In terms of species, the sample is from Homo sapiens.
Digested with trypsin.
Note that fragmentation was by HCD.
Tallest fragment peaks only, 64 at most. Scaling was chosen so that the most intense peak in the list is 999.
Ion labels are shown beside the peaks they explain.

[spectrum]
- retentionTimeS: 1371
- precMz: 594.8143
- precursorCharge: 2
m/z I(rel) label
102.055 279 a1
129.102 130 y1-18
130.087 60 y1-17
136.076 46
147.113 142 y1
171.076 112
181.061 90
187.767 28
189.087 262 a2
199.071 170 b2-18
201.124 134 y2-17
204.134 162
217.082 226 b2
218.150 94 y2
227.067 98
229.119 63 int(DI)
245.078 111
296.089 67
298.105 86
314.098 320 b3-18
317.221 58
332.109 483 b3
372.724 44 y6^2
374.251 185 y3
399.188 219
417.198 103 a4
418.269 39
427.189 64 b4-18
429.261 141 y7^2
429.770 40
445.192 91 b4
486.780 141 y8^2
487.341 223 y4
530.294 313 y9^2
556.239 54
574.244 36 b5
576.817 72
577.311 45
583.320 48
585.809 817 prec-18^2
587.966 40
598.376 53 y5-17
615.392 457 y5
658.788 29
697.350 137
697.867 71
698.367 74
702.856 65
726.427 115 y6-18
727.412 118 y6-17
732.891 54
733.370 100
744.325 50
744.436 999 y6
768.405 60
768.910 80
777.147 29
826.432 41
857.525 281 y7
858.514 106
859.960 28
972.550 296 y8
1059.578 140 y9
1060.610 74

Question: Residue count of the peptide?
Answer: Peptide length = 10 residues.

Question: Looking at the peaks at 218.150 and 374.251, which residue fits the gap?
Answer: That is a gap of 156.101, so it matches arginine (R) (residue mass 156.101).

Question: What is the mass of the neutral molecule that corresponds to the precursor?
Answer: First m/z − 1.00728, then × 2: 1187.614 Da.

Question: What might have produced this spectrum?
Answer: ESDIEQLRAK, firm, 99%

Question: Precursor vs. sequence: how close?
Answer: The theoretical value, m/z 594.8146, yields a relative error of -0.5 ppm.

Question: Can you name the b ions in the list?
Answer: b2, b3, b4 and b5.

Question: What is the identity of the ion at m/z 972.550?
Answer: At m/z 972.550: y8, corresponding to the last 8 residues (DIEQLRAK), charge 1+.